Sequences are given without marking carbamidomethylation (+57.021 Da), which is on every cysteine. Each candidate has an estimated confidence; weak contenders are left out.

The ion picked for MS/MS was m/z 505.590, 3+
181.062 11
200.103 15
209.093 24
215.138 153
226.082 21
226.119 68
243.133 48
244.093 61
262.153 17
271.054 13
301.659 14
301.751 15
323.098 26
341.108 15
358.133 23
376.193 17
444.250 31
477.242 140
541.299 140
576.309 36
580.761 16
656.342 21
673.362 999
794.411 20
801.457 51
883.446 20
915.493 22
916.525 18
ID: LENNENKPVTNSR - secure, 99%
Elemental formula: C61H103N21O24
Explained intensity: 78%
Bond coverage: 8 of 12
Protein match: YTH domain-containing family protein 2 (YTHDF2, Q9Y5A9)
Residues the ladder does not order: L1-E2, N3-E5, S12-R13
Labelled peaks:
215.14 a2+
226.08 int. EN-H2O
243.13 b2+
244.09 int. EN
262.15 y2+
358.13 int. ENN
376.19 y3+
477.24 y4+
576.31 y5+
656.34 y6-NH3+
673.36 y6+
801.46 y7+
915.49 y8+

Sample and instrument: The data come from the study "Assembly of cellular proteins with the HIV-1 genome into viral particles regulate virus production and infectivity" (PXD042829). organism=Homo sapiens. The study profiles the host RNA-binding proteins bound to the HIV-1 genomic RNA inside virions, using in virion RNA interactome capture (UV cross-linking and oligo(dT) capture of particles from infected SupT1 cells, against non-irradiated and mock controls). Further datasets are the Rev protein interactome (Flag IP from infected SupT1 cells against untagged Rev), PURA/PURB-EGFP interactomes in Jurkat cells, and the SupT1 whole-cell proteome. Recorded for this sample: strain: SupT1; material: whole-cell lysate; dataset: whole-cell proteome. Enzymatic digestion was performed using trypsin. Instrument: Q Exactive. Fragment m/z values are singly charged equivalents where a charge could be assigned, and as recorded otherwise.